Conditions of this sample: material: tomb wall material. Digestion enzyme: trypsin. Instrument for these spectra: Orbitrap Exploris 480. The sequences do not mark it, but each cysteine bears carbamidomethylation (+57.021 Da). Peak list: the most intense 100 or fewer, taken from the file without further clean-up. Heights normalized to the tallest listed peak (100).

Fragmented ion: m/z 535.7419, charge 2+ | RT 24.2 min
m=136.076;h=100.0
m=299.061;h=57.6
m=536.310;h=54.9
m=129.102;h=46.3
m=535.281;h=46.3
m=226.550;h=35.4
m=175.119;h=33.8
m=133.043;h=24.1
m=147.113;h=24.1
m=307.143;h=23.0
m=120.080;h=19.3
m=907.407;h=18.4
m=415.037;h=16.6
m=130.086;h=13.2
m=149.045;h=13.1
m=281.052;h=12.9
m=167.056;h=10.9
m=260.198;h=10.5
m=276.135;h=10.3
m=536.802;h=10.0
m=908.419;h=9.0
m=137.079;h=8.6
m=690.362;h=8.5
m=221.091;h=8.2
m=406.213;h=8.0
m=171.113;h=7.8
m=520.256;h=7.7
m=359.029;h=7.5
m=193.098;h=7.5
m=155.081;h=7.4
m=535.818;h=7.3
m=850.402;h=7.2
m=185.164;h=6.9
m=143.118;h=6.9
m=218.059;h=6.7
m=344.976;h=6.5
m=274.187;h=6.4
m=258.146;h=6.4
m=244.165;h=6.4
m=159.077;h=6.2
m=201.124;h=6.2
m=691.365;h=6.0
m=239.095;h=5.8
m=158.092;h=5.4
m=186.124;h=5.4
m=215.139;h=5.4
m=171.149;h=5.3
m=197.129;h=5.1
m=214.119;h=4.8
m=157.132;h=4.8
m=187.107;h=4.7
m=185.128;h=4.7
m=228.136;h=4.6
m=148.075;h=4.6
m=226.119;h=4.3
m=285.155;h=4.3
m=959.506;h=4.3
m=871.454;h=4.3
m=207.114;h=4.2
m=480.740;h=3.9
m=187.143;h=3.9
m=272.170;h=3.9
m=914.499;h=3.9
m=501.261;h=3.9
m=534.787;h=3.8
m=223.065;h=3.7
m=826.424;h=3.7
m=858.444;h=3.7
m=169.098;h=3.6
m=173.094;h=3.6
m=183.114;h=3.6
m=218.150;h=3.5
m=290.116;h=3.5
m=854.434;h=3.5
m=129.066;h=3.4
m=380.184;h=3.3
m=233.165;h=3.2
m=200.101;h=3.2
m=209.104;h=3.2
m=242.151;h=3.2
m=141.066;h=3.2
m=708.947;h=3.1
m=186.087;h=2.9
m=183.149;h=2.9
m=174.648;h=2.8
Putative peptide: YGCGINVCK, probability 99%
Modified residues: only the fixed ones; Formula: C44H71N13O14S2; Calculated mass: 1069.4685 Da; Backbone bonds with an ion: 7 of 8
Identified fragments: 147.113 is y1+; 307.143 is y2+; 406.213 is y3+; 520.256 is y4+; 690.362 is y6+; 850.402 is y7+; 907.407 is y8+; 221.091 is b2+; 129.102 is y1-H2O+; 130.086 is y1-NH3+; 290.116 is y2-NH3+; 193.098 is a2+; 285.155 is internal-GIN; 133.043 is imm(C(cam)); 136.076 is imm(Y); 137.079 is imm(Y) isotope; 691.365 is y6+ isotope; 908.419 is y8+ isotope